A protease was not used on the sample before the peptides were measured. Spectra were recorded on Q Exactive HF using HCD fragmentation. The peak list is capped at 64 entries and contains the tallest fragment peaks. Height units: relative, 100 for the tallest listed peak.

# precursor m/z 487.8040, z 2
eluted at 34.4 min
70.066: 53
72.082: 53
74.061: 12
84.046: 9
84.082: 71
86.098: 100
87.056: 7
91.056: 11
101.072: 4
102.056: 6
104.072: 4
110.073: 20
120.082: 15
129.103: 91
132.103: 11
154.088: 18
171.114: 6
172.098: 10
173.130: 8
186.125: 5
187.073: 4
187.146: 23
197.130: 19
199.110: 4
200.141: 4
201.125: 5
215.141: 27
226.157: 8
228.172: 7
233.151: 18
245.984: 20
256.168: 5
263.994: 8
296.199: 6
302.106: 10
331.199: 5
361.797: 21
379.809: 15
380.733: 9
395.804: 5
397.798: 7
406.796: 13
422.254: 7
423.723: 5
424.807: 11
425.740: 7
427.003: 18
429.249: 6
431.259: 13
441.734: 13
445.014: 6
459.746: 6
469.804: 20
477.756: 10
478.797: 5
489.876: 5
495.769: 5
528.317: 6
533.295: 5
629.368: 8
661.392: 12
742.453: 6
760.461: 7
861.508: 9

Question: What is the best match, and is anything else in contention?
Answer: ITVKDGKTL (prob. 0.99)

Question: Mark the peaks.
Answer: 72.082 imm. V, 74.061 imm. T, 84.082 imm. K-NH3, 86.098 imm. L/I, 132.103 y1, 187.146 a2, 197.130 b2-H2O, 201.125 y4-NH3++, 215.141 b2, 233.151 y2, 296.199 b3-H2O, 331.199 y6++, 380.733 y7++, 422.254 b8++, 429.249 KDGK internal, 431.259 y8++, 478.797 prec-H2O++, 533.295 y5, 661.392 y6, 742.453 b7, 760.461 y7, 861.508 y8